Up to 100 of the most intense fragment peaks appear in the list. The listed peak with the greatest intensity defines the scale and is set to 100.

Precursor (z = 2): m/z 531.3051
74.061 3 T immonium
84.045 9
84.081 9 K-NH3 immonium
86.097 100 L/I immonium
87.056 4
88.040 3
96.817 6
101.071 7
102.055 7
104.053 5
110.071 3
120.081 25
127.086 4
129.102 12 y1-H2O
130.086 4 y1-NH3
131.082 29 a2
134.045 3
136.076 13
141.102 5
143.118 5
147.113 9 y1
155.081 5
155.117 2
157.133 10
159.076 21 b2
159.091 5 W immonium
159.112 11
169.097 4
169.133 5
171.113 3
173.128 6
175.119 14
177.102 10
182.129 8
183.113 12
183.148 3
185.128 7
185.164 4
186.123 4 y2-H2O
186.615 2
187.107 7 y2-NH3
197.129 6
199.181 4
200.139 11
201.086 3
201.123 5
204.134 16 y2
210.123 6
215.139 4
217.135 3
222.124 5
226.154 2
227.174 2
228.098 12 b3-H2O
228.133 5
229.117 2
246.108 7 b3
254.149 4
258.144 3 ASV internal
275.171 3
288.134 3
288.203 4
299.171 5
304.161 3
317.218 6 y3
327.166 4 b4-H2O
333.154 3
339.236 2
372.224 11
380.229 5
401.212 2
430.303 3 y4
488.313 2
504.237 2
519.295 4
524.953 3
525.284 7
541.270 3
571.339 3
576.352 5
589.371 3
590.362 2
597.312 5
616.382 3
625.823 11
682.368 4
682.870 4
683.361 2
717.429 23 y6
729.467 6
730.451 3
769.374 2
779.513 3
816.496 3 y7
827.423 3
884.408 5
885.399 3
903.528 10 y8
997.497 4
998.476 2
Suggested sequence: SASVWTLLGK - 99%
Molecular formula: C49H80N12O14
Calculated monoisotopic mass: 1060.5917 Da
Matched intensity: 42%
Cleavages seen: 7 of 9

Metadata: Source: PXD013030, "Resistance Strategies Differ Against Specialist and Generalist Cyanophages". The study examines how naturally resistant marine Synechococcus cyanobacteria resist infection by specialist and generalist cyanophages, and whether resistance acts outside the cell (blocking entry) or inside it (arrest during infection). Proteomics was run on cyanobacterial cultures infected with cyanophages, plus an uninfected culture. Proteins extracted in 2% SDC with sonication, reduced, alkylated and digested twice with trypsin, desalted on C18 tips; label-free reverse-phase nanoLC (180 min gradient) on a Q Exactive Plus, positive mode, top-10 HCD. Conditions of this sample: organism: Synechococcus; treatment: cyanophage infection. The peptides result from digestion with trypsin. Frag. method: HCD.